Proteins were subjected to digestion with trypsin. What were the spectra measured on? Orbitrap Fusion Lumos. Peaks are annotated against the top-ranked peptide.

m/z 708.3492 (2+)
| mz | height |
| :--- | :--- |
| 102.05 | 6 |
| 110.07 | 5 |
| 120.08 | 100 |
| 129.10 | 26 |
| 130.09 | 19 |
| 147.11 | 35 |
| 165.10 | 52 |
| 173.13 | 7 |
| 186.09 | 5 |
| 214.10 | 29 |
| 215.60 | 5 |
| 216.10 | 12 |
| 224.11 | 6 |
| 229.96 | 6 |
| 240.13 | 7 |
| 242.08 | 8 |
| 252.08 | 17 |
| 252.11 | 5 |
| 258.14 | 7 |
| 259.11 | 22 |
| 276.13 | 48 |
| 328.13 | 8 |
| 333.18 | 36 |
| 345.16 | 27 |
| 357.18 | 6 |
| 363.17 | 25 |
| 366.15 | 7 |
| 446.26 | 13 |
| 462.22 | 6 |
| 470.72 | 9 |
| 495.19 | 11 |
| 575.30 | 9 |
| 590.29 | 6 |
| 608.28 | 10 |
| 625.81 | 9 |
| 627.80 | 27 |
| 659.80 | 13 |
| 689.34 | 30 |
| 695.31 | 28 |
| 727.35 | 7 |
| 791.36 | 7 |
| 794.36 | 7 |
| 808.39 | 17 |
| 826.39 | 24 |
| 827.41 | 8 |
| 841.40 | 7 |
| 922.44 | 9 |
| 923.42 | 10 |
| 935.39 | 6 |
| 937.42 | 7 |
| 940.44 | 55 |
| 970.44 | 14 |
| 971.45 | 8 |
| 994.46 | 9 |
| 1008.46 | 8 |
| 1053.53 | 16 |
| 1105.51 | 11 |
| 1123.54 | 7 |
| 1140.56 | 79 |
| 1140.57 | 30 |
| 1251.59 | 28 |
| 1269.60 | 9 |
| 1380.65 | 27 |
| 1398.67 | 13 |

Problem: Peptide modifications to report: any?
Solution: No, none to report.

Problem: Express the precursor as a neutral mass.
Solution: 1414.684 Da, where the mass equals 2 times (m/z − 1.00728).

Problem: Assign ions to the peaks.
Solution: 147.11 y1 +K | 333.18 y3 +GE | 446.26 y4 +I | 575.30 y5 +E | 689.34 y6 +N | 826.39 y7 +H | 940.44 y8 +N | 470.72 y8 2+ | 1053.53 y9 +I | 1140.57 y10 +S | 276.13 b2 +FQ | 363.17 b3 +S | 590.29 b5 +IN | 727.35 b6 +H | 841.40 b7 +N | 970.44 b8 +E | 1140.56 b10 +IG | 1269.60 b11 +E | 129.10 y1-H2O | 130.09 y1-NH3 | 258.14 y2-H2O | 808.39 y7-H2O | 922.44 y8-H2O | 923.42 y8-NH3 | 462.22 y8-NH3 2+ | 1123.54 y10-NH3 | 625.81 y11-H2O 2+ | 259.11 b2-NH3 | 345.16 b3-H2O | 1251.59 b11-H2O | 216.10 internal-QS | 224.11 internal-NH-CO | 252.11 internal-NH | 357.18 internal-NEI | 366.15 internal-NHN | 495.19 internal-NHNE | 102.05 immonium E | 110.07 immonium H | 120.08 immonium F

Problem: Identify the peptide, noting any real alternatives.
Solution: FQSINHNEIGEK (confidence 99%)